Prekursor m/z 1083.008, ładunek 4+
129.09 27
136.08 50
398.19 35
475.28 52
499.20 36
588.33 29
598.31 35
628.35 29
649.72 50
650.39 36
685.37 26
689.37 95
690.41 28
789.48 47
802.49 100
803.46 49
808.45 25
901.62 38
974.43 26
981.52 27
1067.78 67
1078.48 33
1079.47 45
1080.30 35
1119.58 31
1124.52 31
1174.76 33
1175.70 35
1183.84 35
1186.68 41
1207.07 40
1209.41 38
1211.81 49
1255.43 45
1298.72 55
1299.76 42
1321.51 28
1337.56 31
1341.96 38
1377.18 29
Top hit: LC[+47.9847]YVALDFEQEM[+15.9949]ATAASSSSLEKSYELPDGQVITIGNER 35%
Labelled peaks: imm(Y) at 136.08; y4 at 475.28; y5 at 588.33; b5 at 598.31; y6 at 689.37; y6 M+1 at 690.41; y7 at 802.49; y7 M+1 at 803.46; y22^3+ or b7-H2O at 808.45; y8 at 901.62; prec-H2O^4+ at 1078.48; y31^3+ at 1119.58; y20^2+ at 1124.52; y33^3+ at 1207.07; y22^2+ at 1211.81; y23^2+ at 1255.43; y12 at 1298.72; y12 M+1 at 1299.76; y26^2+ at 1377.18

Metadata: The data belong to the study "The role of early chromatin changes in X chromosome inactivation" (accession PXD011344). The biological material was derived from Mus musculus. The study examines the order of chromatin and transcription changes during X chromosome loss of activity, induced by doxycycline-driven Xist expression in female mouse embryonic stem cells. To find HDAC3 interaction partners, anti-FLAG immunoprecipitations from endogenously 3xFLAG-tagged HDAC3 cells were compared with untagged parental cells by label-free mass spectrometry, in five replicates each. The sample: strain: TX1072 female embryonic stem cell line or derived clone; material: embryonic stem cell nuclear extract; extract: anti-FLAG immunoprecipitation, on-bead digest. Digested with trypsin. Tandem mass spectra were obtained on Orbitrap Fusion by means of HCD fragmentation. Fragment m/z values are accurate only to about 0.5.